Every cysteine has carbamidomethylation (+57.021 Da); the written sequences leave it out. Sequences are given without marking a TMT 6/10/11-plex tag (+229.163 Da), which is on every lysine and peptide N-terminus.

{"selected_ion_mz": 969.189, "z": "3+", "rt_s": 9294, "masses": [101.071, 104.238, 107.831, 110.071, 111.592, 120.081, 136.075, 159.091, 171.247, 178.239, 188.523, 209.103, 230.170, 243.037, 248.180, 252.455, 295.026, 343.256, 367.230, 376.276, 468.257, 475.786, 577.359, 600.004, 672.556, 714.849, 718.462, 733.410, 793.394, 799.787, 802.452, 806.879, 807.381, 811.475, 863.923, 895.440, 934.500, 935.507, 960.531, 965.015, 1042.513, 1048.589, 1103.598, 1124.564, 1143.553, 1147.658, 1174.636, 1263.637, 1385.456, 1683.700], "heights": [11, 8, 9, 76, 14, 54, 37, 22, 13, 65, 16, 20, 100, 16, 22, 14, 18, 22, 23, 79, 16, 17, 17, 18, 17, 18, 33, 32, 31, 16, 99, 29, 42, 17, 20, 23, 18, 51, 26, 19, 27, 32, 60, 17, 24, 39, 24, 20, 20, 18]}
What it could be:
1) VFTTQELVQAFTHAPAMLEADK - high
Chemical formula: C126[13C]8H211N29[15N]2O38S
Calculated monoisotopic mass: 2904.5461 Da
Share of listed intensity explained: 38%
Taxon: Felis catus
Neutral mass: 2904.545 Da
Fragment assignments: 376.276 y1 +K, 468.257 y6^2, 1103.598 y8 +PA, 1174.636 y9 +A, 577.359 b3 +VFT, 935.507 b6 +TQE, 1048.589 b7 +L, 1147.658 b8 +V, 101.071 immonium Q, 110.071 immonium H, 120.081 immonium F, 230.170 whole tag

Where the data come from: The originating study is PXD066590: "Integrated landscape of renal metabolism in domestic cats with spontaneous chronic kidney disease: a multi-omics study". Sample species: Felis catus. Experimental condition: material: kidney medulla. Enzyme used for proteolysis: trypsin. MS used: Orbitrap Fusion Lumos.